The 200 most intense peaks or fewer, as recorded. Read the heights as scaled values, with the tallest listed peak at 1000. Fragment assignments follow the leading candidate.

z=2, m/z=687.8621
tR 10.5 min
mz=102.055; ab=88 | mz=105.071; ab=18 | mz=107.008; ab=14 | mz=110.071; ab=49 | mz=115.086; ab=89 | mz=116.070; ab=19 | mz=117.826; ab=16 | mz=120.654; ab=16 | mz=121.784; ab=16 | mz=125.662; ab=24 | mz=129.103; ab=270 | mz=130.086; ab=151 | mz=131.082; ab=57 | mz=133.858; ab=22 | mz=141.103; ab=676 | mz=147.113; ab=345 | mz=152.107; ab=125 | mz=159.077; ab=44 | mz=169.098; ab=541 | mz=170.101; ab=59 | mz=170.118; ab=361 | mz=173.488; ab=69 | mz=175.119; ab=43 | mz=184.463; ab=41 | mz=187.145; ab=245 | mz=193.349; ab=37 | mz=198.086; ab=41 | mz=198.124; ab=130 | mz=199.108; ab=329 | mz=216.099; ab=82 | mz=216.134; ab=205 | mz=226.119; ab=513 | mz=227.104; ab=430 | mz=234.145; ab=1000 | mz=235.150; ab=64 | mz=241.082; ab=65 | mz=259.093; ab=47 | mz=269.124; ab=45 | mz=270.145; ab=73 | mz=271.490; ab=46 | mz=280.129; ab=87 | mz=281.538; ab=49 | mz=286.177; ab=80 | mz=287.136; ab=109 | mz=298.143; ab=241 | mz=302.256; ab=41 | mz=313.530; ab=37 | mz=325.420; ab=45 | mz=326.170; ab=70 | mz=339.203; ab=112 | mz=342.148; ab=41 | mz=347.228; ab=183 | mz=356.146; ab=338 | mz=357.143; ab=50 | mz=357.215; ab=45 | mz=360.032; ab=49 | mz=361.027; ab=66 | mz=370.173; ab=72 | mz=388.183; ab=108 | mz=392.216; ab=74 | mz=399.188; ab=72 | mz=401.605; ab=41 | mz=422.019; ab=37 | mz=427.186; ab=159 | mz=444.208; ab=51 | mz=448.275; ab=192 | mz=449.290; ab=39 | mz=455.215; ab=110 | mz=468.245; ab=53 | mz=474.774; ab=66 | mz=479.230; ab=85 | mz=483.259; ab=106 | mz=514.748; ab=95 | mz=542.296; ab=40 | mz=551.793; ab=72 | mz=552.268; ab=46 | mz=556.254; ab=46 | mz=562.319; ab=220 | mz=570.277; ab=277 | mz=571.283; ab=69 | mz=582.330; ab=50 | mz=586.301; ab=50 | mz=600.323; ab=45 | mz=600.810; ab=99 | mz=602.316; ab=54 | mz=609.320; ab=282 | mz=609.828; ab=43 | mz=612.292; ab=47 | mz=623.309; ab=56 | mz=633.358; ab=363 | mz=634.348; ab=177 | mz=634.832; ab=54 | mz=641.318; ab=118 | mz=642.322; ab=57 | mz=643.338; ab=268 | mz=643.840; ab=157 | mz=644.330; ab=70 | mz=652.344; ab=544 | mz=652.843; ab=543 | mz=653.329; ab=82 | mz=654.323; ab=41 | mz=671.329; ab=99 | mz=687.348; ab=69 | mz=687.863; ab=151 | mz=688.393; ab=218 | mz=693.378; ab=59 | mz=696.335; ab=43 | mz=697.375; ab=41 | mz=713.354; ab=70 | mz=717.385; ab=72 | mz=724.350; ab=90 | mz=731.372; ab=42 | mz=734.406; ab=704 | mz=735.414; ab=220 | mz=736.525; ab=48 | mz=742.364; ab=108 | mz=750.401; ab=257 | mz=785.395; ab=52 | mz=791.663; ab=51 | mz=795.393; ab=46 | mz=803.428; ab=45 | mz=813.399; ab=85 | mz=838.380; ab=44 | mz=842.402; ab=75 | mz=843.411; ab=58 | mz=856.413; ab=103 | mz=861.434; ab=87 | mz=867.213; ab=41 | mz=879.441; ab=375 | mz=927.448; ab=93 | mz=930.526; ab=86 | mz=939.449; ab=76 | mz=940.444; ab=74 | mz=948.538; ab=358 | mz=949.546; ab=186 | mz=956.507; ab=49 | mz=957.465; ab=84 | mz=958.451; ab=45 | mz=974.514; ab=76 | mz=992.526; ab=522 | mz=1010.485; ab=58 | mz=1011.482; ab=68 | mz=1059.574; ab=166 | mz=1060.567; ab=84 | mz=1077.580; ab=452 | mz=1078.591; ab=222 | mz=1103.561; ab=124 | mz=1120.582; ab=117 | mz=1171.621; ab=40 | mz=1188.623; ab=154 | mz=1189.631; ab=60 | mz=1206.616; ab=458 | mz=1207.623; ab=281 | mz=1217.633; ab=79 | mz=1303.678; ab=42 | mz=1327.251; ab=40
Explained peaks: y2 234.145 | y7 734.406 | a2 141.103 | y11²⁺ 652.344 | y11²⁺+i 652.843 | b2 169.098 | y10 1206.616 | y9 1077.580 | internal PE 227.104 | y6 633.358 | y8 948.538 | y1 147.113 | internal PEE 356.146 | internal PE-CO 199.108 | y10+i 1207.623 | internal PEEK[hydroxyisobutyryl] 570.277 | y1-H2O 129.103 | y11-H2O²⁺ 643.338 | b3 298.143 | y9+i 1078.591 | y5 562.319 | y7+i 735.414 | y2-H2O 216.134 | y4 448.275 | y8+i 949.546 | y3 347.228 | y9-H2O 1059.574 | b4 427.186 | y11-H2O²⁺+i 643.840 | y10-H2O 1188.623 | p²⁺ 687.863 | y1-NH3 130.086 | b5 641.318 | b8-H2O²⁺ 455.215 | internal TAN 287.136 | b6 742.364 | internal TANT 388.183 | internal PEEK[hydroxyisobutyryl]T 671.329 | b9²⁺ 514.748 | b8 927.448 | b6-H2O 724.350 | imm(E) 102.055 | b3-H2O 280.129 | y8-H2O 930.526 | b7 813.399 | internal NT 216.099 | a3 270.145 | a4 399.188 | y7-NH3 717.385 | internal PEEK[hydroxyisobutyryl]+i 571.283 | b9-NH3 1011.482 | y8²⁺ 474.774 | internal EE-H2O 241.082 | y2+i 235.150 | y10-H2O+i 1189.631 | b2+i 170.101 | b9-H2O 1010.485 | b5+i 642.322 | b5-H2O 623.309 | internal EE 259.093 | b7-H2O 795.393 | internal TAN-H2O 269.124 | y11 1303.678 | internal NT-H2O 198.086
Assignment: APEEK[hydroxyisobutyryl]TANTISK
Reliability: good, 90%
Modified residues: hydroxyisobutyrylation on K5 | Elemental formula: C58H99N15O23 | Intensity explained: 63% | Backbone bonds with an ion: 11 of 11 | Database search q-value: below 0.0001 | Protein: Protein kinase C beta type (Prkcb, P68404) | Protein positions: 316-327 | Residues whose order the peaks leave open: none

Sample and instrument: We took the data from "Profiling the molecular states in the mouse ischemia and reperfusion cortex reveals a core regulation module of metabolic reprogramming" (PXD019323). Sample origin: Mus musculus. Proteins were subjected to digestion with trypsin. The instrument was Q Exactive Plus, and the fragmentation method was HCD.